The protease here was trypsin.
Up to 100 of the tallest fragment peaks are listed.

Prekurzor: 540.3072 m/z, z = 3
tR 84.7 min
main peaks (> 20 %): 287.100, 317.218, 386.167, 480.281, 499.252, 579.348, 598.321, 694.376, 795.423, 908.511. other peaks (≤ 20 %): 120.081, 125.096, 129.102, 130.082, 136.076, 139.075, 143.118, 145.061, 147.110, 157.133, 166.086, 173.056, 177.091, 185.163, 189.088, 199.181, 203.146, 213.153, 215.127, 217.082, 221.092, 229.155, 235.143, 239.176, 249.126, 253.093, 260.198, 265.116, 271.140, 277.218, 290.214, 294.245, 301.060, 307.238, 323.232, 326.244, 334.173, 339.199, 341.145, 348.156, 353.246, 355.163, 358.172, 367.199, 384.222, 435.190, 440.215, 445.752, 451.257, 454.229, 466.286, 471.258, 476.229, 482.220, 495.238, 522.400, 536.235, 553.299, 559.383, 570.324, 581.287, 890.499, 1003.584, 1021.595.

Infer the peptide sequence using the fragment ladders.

Precursor m/z = 540.3072, charge = 3+, neutral mass = 1617.900 Da.

y ions, from the C-terminus, starting at water plus a proton (19.018):
y2 260.198: +241.180 = a mass that would fit K + L/I
y3 317.218: +57.020 = G
y4 480.281: +163.063 = Y
y5 579.348: +99.067 = V
y6 694.376: +115.028 = D
y7 795.423: +101.047 = T
y8 908.511: +113.088 = L/I
y9 1021.595: +113.084 = L/I
Interval from the last y ion to the full peptide (MH+): 597.31 = an unresolved gap

From the N-terminus, the b series, with one proton (1.007) as its origin:
b2 173.056: +172.049 = a mass that would fit D + G
b3 287.100: +114.044 = N
b4 386.167: +99.067 = V
b5 499.252: +113.085 = L/I
b6 598.321: +99.069 = V

Together the steps give [172.049]NVLVLLTDVYG[241.180], with each open stretch written as its mass. Leu and Ile weigh the same, so both are written L.

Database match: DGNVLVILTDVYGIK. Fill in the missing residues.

172.049 Da is DG, whose residues add up to 172.048.
241.180 Da is IK, whose residues add up to 241.179.
The whole peptide comes to 1617.898 Da, against 1617.900 measured.

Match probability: 99%
Ion assignments: {"y1-H2O": 129.102, "immonium Y": 136.076, "a2": 145.061, "b2": 173.056, "internal-TD-CO": 189.088, "internal-TD": 217.082, "internal-YG": 221.092, "y2": 260.198, "internal-GNV": 271.140, "b3": 287.100, "y3": 317.218, "internal-LVI": 326.244, "internal-YGI": 334.173, "a4": 358.172, "internal-GNVL": 384.222, "b4": 386.167, "internal-DVYG": 435.190, "y8-H2O++": 445.752, "a5": 471.258, "y4": 480.281, "b5-NH3": 482.220, "b5": 499.252, "a6": 570.324, "y5": 579.348, "b6-NH3": 581.287, "b6": 598.321, "y6": 694.376, "y7": 795.423, "y8-H2O": 890.499, "y8": 908.511, "y9-H2O": 1003.584, "y9": 1021.595}